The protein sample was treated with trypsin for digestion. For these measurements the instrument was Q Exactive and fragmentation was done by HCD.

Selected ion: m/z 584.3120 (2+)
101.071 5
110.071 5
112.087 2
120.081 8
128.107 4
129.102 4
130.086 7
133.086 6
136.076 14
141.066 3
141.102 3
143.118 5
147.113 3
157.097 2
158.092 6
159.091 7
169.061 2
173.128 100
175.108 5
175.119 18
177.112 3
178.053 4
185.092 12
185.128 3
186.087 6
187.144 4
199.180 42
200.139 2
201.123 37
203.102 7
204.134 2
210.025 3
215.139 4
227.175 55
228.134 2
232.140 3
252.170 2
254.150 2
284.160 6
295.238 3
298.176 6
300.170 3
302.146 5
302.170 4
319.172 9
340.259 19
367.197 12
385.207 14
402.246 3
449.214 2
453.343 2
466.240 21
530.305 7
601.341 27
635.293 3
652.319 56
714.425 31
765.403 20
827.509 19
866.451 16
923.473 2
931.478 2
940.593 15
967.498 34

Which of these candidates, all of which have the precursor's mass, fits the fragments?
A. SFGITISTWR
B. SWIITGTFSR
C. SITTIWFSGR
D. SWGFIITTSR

Answer: C

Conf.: very high, 99%
Peak labels:
mz,ion
173.128,a2
652.319,y5
201.123,b2
967.498,y8
466.240,y4
765.403,y6
175.119,y1
866.451,y7
385.207,b4-H2O
185.092,int TT-H2O
319.172,y3
120.081,imm F
203.102,int TT
159.091,imm W
158.092,y1-NH3
284.160,b3-H2O
175.108,int TT-CO
302.146,y3-NH3
302.170,b3
187.144,int IT-CO
215.139,int IT
635.293,y5-NH3
232.140,y2
300.170,int IW
449.214,y4-NH3
112.087,imm R-NH3
Probable second peptide in the scan: LLLLIAQQVR (2+, m/z 583.88): b2 227.175, b3 340.259, y3 402.246, b4 453.343, y4 530.305, y5 601.341, y6 714.425, y7 827.509, y8 940.593